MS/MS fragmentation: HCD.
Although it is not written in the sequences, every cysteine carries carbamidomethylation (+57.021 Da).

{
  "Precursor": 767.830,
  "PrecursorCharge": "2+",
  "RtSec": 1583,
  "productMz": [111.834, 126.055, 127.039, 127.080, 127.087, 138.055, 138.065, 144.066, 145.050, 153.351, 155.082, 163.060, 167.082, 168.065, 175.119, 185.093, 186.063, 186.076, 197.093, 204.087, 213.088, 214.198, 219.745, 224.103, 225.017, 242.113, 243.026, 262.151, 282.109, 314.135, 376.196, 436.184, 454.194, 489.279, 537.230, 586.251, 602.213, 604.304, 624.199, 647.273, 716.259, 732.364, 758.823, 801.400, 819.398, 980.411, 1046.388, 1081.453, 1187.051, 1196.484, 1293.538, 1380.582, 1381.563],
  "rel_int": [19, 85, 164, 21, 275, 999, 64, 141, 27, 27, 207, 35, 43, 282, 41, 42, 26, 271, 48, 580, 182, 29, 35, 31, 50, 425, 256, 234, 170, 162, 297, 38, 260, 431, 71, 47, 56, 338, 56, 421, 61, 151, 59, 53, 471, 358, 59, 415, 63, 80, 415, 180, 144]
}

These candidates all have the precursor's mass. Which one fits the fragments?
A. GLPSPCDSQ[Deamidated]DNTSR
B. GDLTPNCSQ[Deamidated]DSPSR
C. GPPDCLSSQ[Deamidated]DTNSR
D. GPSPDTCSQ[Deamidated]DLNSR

Best fit: D
Ion matches (b and y): 2 for A, 2 for B, 5 for C and 14 for D.

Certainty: 99%
Annotation:
m/z 175.119: y1
m/z 262.151: y2
m/z 376.196: y3
m/z 489.279: y4
m/z 604.304: y5
m/z 980.411: y8
m/z 1081.453: y9
m/z 1196.484: y10
m/z 1293.538: y11
m/z 647.273: y11^2
m/z 1380.582: y12
m/z 155.082: b2
m/z 242.113: b3
m/z 454.194: b5
m/z 224.103: b3-H2O
m/z 436.184: b5-H2O
m/z 537.230: b6-H2O
m/z 127.087: a2
m/z 758.823: p-H2O^2
m/z 167.082: internal PS-H2O
m/z 185.093: internal PS
m/z 213.088: internal PD
m/z 314.135: internal PDT